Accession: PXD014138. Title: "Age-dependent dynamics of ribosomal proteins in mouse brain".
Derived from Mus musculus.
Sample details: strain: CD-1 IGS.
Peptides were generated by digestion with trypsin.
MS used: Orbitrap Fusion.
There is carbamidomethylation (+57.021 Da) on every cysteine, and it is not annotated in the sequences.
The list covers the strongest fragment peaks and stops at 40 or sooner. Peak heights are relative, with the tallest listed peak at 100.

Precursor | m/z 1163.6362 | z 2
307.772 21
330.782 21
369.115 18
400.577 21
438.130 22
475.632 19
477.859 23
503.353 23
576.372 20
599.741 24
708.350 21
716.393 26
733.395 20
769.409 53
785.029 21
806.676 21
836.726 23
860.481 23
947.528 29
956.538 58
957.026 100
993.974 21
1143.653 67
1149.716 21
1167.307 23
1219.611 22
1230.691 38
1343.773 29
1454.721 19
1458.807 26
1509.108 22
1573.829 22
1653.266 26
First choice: SLVDPKDIDLSPVTIGFGSIPR (90%)
Formula: C105H172N26O33
Monoisotopic mass: 2325.2580 Da
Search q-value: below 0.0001
From protein: Cytochrome P450 2E1 (Cyp2e1, Q05421)
Observed mass: 2325.258 Da
Order not shown by the fragments: S1-D4, P5-I8, P12-V13, T14-I15, G16-R22
Interpreted peaks:
* 733.395 = y7
* 947.528 = y9
* 956.538 = y18++
* 1143.653 = y11
* 1230.691 = y12
* 1343.773 = y13
* 1458.807 = y14